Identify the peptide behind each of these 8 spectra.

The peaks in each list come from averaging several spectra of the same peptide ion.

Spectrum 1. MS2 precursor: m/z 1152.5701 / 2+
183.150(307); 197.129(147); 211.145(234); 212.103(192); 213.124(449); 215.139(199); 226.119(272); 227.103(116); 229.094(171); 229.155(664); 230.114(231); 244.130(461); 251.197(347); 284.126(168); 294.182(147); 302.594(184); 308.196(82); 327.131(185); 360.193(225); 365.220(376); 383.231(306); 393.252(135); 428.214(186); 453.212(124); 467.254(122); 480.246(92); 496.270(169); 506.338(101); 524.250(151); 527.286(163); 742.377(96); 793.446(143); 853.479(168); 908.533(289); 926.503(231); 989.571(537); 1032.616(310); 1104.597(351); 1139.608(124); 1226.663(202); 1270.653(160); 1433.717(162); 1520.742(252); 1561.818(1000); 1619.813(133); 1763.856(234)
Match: GGNIGAAGSVSYMFDNTGVIVFK, good, 90%
Molecular formula: C103H158N26O32S
Protein match: Probable transcriptional regulatory protein YeeN (yeeN, P0A8A2)
Position in protein: 118-140
Ions assigned:
y13: 1520.742
y16: 1763.856
b3: 229.094
y12: 1433.717
y11: 1270.653
b7-NH3: 524.250
y2: 294.182
y3: 393.252
y14: 1619.813
b6-NH3: 453.212
y10: 1139.608
y4: 506.338

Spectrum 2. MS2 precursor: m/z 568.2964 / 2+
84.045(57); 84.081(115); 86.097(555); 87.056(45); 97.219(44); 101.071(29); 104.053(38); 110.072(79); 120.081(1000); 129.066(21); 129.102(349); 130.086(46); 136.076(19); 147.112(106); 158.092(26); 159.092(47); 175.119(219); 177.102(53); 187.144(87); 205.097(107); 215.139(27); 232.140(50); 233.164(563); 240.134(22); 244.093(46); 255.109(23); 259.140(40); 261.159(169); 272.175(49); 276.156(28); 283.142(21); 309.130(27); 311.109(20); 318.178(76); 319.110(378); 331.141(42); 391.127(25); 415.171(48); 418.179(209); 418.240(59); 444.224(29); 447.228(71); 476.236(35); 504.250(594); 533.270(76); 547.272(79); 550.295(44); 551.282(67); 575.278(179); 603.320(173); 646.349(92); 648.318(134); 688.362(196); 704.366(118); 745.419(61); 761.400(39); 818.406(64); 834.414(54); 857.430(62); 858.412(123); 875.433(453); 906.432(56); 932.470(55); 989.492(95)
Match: FLGNTVGGGTGR, firm, 99%
Molecular formula: C48H78N16O16
Protein match: Outer membrane lipoprotein SlyB (slyB, P0A905)
Position in protein: 73-84
Ions assigned:
immonium F: 120.081
y6: 504.250
a2: 233.164
immonium L/I: 86.097
y10: 875.433
y1: 175.119
y7: 603.320
b2: 261.159
y10-NH3: 858.412
y8: 704.366
b5: 533.270
b3: 318.178
y5: 447.228
y9: 818.406
y10-H2O: 857.430
y2: 232.140
immonium N: 87.056
y1-NH3: 158.092

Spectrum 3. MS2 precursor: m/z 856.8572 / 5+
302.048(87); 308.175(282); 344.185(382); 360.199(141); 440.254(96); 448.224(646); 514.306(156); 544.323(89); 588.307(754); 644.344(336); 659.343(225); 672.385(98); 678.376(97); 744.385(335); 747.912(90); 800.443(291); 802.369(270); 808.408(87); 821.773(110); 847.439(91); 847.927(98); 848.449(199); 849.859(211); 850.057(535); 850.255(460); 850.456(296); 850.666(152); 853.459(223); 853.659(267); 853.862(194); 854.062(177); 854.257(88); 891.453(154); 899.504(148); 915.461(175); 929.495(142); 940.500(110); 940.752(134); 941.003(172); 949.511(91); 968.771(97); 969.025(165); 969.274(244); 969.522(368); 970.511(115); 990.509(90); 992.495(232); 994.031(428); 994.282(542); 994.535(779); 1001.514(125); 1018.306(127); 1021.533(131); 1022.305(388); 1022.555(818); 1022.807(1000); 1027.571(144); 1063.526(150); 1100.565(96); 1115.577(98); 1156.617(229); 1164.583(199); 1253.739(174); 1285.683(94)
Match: GHLTLQMTTLRELPPEERPAAGAVINEAKEQVQQALNAR, good, 90%
Molecular formula: C183H307N57O59S
Protein match: Phenylalanine--tRNA ligase alpha subunit (pheS, P08312)
Position in protein: 36-74
Ions assigned:
y7: 800.443
b3: 308.175
p-NH3^5 M+1: 853.659
y10: 1156.617
p-NH3^5: 853.459
p-NH3^5 M+2: 853.862
p-NH3^5 M+3: 854.062
y8: 899.504
y9: 1027.571
y26^3: 929.495
y3: 360.199
y23^3: 821.773
y6: 672.385
y12^2: 678.376
b13^2: 747.912
y5: 544.323

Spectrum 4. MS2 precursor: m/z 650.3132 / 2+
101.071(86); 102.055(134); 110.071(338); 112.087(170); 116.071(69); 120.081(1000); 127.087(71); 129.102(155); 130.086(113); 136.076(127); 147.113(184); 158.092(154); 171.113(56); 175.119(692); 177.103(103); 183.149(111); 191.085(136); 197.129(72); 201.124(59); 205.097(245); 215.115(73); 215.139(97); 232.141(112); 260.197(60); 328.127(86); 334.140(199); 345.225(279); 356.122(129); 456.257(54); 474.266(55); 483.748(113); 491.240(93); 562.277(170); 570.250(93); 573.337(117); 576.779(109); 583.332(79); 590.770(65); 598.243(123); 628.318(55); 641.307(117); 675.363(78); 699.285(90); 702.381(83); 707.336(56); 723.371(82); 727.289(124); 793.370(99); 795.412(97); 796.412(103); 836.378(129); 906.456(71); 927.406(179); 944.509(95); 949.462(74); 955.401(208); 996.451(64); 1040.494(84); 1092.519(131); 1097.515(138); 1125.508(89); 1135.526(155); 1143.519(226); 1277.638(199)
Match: FGEIEEVELGR with a sodium ion in place of a proton (+21.982 Da); the site is not settled, firm, 99%
Protein match: Dihydrolipoyllysine-residue acetyltransferase component of pyruvate dehydrogenase complex (aceF, P06959)
Position in protein: 397-407
Ions assigned:
immonium F: 120.081
y1: 175.119
y3: 345.225
b2: 205.097
b8: 955.401
a8: 927.406
immonium R-NH3: 112.087
y10-NH3: 1135.526
y1-NH3: 158.092
a10: 1097.515
immonium E: 102.055
b3: 356.122
b6: 727.289
b5: 598.243
p-H2O^2: 641.307
y5: 573.337
y2: 232.141
y10^2: 576.779
a2: 177.103
y8: 944.509
a5: 570.250
b10: 1125.508
a3: 328.127
y6: 702.381
y2-NH3: 215.115
internal LG: 171.113
y4: 474.266
y4-H2O: 456.257

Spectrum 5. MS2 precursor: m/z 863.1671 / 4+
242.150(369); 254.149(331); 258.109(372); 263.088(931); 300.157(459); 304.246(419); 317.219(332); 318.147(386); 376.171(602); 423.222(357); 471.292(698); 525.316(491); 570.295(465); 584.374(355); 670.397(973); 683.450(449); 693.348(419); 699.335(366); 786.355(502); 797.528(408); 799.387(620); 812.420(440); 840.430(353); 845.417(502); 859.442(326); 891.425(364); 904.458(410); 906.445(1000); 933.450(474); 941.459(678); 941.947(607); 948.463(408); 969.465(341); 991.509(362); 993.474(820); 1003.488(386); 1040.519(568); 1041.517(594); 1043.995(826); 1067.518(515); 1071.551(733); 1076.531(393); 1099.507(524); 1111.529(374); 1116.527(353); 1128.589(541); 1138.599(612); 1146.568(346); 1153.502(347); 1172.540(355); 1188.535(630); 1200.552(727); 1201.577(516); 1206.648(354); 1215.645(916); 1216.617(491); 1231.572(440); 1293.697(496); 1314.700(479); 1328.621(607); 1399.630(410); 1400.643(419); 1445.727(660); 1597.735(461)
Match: ESYPKPKM[+15.9949]M[+15.9949]ILGFPSNPTAQC[+57.0215]VELEFFEK, good, 90%
Molecular formula: C156H237N35O47S3
Protein match: Glutamate-pyruvate aminotransferase AlaC (alaC, P77434)
Position in protein: 167-195
Ions assigned:
y9: 1200.552
y7: 941.459
y13^2: 799.387
y10: 1328.621
y18-H2O^2: 1041.517
y8: 1040.519
y4: 570.295
y13: 1597.735
y6: 812.420
y11 M+1: 1400.643
y11: 1399.630
y16^2: 948.463
y5: 699.335
y15-NH3^2: 891.425
y3: 423.222
b20-H2O^2: 1116.527

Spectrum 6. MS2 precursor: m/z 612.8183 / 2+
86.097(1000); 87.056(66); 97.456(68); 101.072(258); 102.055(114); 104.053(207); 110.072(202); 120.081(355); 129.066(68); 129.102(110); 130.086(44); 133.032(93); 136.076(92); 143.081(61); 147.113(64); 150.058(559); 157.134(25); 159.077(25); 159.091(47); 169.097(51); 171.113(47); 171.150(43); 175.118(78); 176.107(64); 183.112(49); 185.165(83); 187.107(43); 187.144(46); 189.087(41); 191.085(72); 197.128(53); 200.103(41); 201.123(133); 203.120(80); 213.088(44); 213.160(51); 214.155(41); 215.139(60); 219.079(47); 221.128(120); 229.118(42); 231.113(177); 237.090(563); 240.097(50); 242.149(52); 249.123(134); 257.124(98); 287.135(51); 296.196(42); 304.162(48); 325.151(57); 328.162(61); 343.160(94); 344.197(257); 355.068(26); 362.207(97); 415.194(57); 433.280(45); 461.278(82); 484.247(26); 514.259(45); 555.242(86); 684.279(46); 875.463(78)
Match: FTLVSAQQLSM, firm, 99%
Molecular formula: C54H89N13O17S
Protein match: Penicillin-binding protein activator LpoB (lpoB, P0AB38)
Position in protein: 135-145
Ions assigned:
immonium L/I: 86.097
y2: 237.090
y1: 150.058
immonium F: 120.081
immonium Q: 101.072
b3-H2O: 344.197
immonium M: 104.053
b2-H2O: 231.113
b2: 249.123
internal LS: 201.123
a2: 221.128
internal QQ: 257.124
b3: 362.207
internal LV-CO: 185.165
b4: 461.278
b8: 875.463
internal AQQ: 328.162
internal TL: 215.139
internal SAQQ: 415.194
internal TL-H2O: 197.128
internal QL: 242.149
internal LV: 213.160
internal SAQ: 287.135
internal VS-H2O: 169.097
internal LS-H2O: 183.112
y2-H2O: 219.079
internal TL-CO: 187.144
a4: 433.280
internal VS: 187.107
internal QL-CO: 214.155
internal AQ: 200.103
internal SA: 159.077

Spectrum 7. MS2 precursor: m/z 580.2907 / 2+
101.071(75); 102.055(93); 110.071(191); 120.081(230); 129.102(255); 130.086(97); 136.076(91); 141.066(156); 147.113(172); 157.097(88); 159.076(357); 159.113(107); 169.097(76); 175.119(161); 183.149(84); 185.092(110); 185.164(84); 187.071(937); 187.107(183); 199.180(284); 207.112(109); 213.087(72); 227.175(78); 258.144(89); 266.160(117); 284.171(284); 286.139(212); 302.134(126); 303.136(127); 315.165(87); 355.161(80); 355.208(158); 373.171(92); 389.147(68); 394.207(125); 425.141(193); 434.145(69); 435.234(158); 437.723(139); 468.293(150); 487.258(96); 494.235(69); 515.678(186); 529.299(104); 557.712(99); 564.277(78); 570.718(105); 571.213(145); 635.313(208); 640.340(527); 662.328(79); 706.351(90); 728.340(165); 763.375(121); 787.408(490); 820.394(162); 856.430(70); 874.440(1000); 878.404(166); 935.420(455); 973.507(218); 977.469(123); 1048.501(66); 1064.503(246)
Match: GEVSFGDIAHK, firm, 99%
Molecular formula: C51H78N14O17
Protein match: Probable hypoxanthine oxidase XdhD (xdhD, Q46814)
Position in protein: 777-787
Ions assigned:
y8: 874.440
b2: 187.071
y6: 640.340
y7: 787.408
a2: 159.076
y2: 284.171
y1-H2O: 129.102
immonium F: 120.081
y9: 973.507
b3: 286.139
immonium H: 110.071
internal VS: 187.107
y1: 147.113
y3: 355.208
y4: 468.293
y8^2: 437.723
y7^2: 394.207
y2-H2O: 266.160
internal VS-CO: 159.113
y1-NH3: 130.086
y9^2: 487.258
immonium E: 102.055
b4: 373.171
a3: 258.144
b4-H2O: 355.161
internal VS-H2O: 169.097
y8-H2O: 856.430

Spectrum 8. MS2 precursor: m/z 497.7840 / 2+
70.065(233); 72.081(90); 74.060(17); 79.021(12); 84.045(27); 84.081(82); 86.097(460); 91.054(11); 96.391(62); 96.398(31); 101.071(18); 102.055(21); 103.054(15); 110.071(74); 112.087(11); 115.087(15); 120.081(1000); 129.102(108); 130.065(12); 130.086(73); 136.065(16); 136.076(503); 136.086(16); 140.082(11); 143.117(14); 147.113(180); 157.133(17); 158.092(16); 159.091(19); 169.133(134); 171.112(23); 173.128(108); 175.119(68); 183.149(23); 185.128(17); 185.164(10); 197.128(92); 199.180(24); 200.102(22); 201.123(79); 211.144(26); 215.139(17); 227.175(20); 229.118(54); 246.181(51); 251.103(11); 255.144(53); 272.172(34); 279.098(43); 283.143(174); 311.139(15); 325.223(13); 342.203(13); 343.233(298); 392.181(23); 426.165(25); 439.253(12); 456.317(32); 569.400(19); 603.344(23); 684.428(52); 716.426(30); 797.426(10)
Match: FYDLLPVK, firm, 99%
Molecular formula: C50H75N9O12
Ions assigned:
immonium F: 120.081
immonium Y: 136.076
immonium L/I: 86.097
y3: 343.233
immonium P: 70.065
y1: 147.113
a2: 283.143
internal PV-CO: 169.133
y1-H2O: 129.102
internal PV: 197.128
immonium V: 72.081
immonium K-NH3: 84.081
internal DL-CO: 201.123
y1-NH3: 130.086
internal DL: 229.118
y6: 684.428
y2: 246.181
internal YD: 279.098
y4: 456.317
internal LP: 211.144
b3: 426.165
internal LL-CO: 199.180
internal LP-CO: 183.149
internal YDL: 392.181
internal LL: 227.175
y5: 569.400
b2: 311.139
y3-H2O: 325.223
internal DLL: 342.203
internal DLLP: 439.253
internal YD-CO: 251.103

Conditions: Species of origin: Escherichia coli. Fragmentation used: HCD.